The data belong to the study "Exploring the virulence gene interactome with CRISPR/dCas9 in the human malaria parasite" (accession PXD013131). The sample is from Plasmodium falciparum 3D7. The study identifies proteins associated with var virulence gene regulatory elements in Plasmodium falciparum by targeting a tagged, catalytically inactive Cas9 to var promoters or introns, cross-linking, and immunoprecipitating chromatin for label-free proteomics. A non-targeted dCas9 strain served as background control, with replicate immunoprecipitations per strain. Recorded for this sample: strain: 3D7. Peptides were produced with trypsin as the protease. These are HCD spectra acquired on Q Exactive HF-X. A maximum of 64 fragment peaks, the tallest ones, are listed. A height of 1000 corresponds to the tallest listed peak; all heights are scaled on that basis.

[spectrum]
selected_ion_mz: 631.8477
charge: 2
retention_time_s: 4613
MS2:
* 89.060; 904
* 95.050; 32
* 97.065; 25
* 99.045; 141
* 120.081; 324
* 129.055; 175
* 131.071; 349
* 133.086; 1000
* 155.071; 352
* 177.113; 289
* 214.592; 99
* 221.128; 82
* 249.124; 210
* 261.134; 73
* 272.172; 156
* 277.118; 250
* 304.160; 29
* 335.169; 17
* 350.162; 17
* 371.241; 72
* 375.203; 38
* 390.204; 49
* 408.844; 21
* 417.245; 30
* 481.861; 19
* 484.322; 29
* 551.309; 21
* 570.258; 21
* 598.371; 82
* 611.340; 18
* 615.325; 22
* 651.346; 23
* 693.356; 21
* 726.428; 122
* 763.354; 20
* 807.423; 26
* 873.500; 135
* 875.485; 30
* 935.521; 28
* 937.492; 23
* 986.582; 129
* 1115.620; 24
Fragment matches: y2 +PR 272.172 | y3 +V 371.241 | y4 +I 484.322 | y5 +N 598.371 | y6 +Q 726.428 | y7 +F 873.500 | y8 +L 986.582 | y9 +E 1115.620 | b2 +FE 277.118 | b3 +L 390.204 | a2 249.124 | F immonium 120.081
Call: FELFQNIVPR
Conf.: 99%
Also possible: none found
Modified residues: none | Formula: C60H91N15O15 | Backbone bonds with an ion: 8 of 9 | Protein match: Peptidyl-prolyl cis-trans isomerase (PF3D7_0804800, Q8I6S4) | Organism: Plasmodium falciparum | Neutral mass: 1261.681 Da | Stretches of unproven order: P9-R10